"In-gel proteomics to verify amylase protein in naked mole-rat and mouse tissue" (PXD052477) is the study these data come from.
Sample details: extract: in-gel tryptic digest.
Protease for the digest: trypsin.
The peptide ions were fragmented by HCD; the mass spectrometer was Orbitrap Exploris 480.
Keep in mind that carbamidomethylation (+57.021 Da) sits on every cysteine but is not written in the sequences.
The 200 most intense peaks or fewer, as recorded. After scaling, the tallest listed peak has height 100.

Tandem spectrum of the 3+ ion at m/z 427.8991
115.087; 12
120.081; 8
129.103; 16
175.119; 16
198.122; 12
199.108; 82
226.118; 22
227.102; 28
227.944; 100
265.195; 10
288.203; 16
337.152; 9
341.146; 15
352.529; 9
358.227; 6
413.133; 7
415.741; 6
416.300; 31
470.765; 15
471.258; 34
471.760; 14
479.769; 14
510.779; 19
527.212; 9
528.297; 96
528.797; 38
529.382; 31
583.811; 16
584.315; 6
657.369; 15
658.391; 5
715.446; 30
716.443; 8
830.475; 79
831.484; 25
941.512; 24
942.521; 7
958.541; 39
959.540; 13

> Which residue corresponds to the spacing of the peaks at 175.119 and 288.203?
Difference 113.084, in line with leucine or isoleucine (L/I) (residue mass 113.084).

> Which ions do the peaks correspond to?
[(175.119, "y1 +R"), (288.203, "y2 +I"), (416.300, "y3 +K"), (529.382, "y4 +L"), (265.195, "y4++"), (715.446, "y6 +GE"), (358.227, "y6++"), (830.475, "y7 +D"), (415.741, "y7++"), (479.769, "y8++ +Q"), (528.297, "y9++ +P"), (227.102, "b2 +PE"), (941.512, "y8-NH3"), (470.765, "y8-H2O++"), (471.258, "y8-NH3++"), (583.811, "y10-H2O++"), (199.108, "a2"), (198.122, "internal-PQ-CO"), (226.118, "internal-PQ"), (341.146, "internal-PQD"), (527.212, "internal-PQDGE"), (471.760, "y8-NH3++ 13C"), (528.797, "y9++ 13C"), (584.315, "y10-H2O++ 13C"), (831.484, "y7 13C"), (942.521, "y8-NH3 13C")]

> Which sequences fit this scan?
PEPQDGELKIR (near certain, 99%)

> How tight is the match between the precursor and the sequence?
With a calculated m/z of 427.8981, the error comes to +2.3 ppm.

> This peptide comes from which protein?
Synaptic vesicle membrane protein VAT-1 homolog-like (Vat1l, Q80TB8, Mus musculus), residues 62 to 72; number of other genes with the same peptide: 2.

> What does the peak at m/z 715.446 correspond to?
Assignment for m/z 715.446: y6, i.e. the last 6 residues (GELKIR), charge 1+.